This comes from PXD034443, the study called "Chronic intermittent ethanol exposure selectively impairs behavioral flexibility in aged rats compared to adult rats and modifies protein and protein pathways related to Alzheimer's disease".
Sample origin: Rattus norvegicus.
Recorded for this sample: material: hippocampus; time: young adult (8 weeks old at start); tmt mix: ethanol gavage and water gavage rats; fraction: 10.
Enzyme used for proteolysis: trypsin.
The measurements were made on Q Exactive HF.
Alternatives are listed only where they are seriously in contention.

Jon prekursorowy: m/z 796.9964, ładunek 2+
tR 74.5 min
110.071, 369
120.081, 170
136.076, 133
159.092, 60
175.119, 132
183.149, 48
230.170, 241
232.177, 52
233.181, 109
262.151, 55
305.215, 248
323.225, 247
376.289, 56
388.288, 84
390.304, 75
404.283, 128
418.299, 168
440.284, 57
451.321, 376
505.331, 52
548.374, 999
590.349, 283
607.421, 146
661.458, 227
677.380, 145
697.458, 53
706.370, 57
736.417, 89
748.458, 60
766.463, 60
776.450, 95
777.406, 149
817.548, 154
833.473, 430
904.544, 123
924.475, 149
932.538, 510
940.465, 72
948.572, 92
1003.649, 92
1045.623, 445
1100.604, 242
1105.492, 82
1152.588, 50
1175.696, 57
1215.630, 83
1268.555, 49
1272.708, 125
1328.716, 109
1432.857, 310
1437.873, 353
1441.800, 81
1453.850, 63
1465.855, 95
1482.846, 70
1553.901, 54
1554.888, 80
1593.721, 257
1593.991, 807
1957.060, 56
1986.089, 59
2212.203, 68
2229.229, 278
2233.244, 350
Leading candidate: (tmtpro)-LGDSVGVLPK(tmtpro) (very strong)
PTMs: a TMTpro tag on the N-terminus and a TMTpro tag on K10
Elemental formula: C60[13C]14H127N13[15N]4O20
Error: -0.7 ppm
Cleavages seen: 8 of 9
Protein: protein-serine/threonine phosphatase (Ssh2, A0ABK0L091)
Location: 1219-1228
Observed mass: 1591.978 Da
Marked peaks: y1 at 451.32 | y2 at 548.37 | y3 at 661.46 | y5 at 817.55 | y7 at 1003.65 | y9 at 1175.70 | b1 at 418.30 | b3 at 590.35 | b4 at 677.38 | b5 at 776.45 | b6 at 833.47 | b7 at 932.54 | b8 at 1045.62 | a1 at 390.30 | a5 at 748.46 | a7 at 904.54 | whole tag at 305.22